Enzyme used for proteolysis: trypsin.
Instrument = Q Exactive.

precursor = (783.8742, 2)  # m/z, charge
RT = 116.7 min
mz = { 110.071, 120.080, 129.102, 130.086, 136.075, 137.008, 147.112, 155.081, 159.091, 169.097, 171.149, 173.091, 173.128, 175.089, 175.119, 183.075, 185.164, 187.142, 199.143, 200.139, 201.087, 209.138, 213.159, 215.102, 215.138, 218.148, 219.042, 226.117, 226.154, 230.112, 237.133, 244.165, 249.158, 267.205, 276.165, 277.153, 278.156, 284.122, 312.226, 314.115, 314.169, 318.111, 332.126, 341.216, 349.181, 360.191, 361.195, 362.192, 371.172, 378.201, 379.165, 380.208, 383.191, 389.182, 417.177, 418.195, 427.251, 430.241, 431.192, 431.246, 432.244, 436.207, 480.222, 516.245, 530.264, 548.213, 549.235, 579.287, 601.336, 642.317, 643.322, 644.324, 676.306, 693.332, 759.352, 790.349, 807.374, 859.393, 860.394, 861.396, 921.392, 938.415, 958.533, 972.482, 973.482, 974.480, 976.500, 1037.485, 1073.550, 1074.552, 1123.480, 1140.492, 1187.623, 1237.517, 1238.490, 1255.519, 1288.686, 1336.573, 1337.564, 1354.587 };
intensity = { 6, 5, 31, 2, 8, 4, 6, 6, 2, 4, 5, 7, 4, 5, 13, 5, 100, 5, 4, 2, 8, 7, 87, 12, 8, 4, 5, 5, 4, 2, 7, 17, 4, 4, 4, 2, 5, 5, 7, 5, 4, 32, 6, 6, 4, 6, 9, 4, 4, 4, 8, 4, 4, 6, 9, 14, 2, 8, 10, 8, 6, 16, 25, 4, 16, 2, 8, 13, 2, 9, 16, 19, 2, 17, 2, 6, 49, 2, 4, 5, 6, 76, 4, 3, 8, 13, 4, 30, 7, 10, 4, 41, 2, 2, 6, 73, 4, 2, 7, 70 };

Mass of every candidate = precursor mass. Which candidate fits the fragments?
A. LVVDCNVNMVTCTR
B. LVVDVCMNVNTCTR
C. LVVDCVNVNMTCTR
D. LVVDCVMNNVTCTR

Answer D: LVVDCVMNNVTCTR. Matched b and y ions stand at 12 for A, 13 for B, 12 for C and 15 for D.

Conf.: 99%
Assigned peaks: y1 at 175.12; y2 at 276.17; y4 at 480.22; y5 at 579.29; y6 at 693.33; y7 at 807.37; y8 at 938.42; y9 at 1037.49; y10 at 1140.49; y11 at 1255.52; y12 at 1354.59; b2 at 213.16; b3 at 312.23; b4 at 427.25; b5 at 530.26; y6-NH3 at 676.31; y7-NH3 at 790.35; y8-NH3 at 921.39; y11-H2O at 1237.52; y11-NH3 at 1238.49; y12-H2O at 1336.57; y12-NH3 at 1337.56; a2 at 185.16; int VV-CO at 171.15; int VV at 199.14; int VD at 215.10; int DC at 219.04; int VVD at 314.17; int VDC at 318.11; int VVDC at 417.18